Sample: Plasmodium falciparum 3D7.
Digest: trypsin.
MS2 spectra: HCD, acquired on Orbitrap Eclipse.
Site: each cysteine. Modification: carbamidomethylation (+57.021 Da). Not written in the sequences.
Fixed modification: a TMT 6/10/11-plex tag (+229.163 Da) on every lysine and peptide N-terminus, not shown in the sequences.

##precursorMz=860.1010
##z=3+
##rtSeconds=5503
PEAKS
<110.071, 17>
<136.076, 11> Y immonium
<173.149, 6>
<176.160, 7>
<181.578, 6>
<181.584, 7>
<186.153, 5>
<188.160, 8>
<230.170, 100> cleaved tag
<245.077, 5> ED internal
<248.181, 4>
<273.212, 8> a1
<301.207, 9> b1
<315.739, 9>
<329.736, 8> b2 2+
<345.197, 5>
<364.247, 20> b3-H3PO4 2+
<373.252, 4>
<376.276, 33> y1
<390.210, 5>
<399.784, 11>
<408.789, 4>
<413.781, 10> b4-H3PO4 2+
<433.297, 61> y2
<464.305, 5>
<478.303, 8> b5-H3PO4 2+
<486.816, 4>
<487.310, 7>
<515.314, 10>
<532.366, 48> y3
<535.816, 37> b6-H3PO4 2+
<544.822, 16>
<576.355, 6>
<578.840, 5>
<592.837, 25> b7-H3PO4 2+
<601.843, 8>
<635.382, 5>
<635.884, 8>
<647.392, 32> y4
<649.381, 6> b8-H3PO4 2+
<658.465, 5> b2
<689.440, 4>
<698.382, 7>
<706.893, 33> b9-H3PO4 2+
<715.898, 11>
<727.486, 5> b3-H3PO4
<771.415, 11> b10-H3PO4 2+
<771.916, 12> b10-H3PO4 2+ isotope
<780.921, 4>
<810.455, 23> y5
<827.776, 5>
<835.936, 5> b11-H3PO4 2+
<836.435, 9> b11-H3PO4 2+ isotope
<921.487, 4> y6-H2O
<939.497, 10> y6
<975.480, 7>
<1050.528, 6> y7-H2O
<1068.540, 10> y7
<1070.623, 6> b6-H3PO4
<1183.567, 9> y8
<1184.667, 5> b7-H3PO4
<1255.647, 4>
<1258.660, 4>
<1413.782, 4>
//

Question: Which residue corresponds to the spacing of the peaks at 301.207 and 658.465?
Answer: It works out to 357.258, which fits lysine (K) with a TMT 6/10/11-plex tag (residue mass 357.258).

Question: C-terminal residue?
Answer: Lysine [K].

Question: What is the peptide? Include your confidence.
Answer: AKS[Phospho]VEDNLDEEYDVGK
P(correct): 99%

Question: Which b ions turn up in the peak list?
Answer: b1 and b2.

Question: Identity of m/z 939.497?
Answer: m/z 939.497 corresponds to y6, i.e. the last 6 residues (EYDVGK), charge 1+.